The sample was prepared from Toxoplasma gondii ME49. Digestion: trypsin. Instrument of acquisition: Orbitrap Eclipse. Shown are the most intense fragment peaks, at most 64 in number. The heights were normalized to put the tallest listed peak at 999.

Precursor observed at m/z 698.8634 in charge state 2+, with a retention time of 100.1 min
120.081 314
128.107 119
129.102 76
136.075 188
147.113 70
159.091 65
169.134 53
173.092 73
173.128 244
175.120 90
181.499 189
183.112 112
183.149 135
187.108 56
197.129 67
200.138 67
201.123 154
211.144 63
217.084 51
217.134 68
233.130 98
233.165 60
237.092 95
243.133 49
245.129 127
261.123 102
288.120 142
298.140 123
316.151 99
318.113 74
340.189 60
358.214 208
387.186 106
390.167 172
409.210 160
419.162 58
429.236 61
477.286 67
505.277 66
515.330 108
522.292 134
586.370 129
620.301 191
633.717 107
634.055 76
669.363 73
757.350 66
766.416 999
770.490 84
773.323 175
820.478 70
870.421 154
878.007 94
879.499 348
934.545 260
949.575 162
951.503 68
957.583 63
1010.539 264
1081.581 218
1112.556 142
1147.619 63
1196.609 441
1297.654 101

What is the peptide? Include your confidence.
VTDAMLPFLFDK (almost certain)

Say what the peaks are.
147.11 (y1); 409.21 (y3); 522.29 (y4); 669.36 (y5); 766.42 (y6); 879.50 (y7); 1010.54 (y8); 1081.58 (y9); 1196.61 (y10); 1297.65 (y11); 201.12 (b2); 316.15 (b3); 387.19 (b4); 129.10 (y1-18); 183.11 (b2-18); 298.14 (b3-18); 173.13 (a2); 183.15 (int(LP-28)); 211.14 (int(LP)); 217.08 (int(TD)); 217.13 (int(PF-28)); 245.13 (int(PF)); 288.12 (int(TDA)); 318.11 (int(DAM)); 358.21 (int(LPF)); 419.16 (int(TDAM)); 120.08 (Imm-F)

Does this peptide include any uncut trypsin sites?
Count: 0.

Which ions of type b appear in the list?
b2, b3 and b4.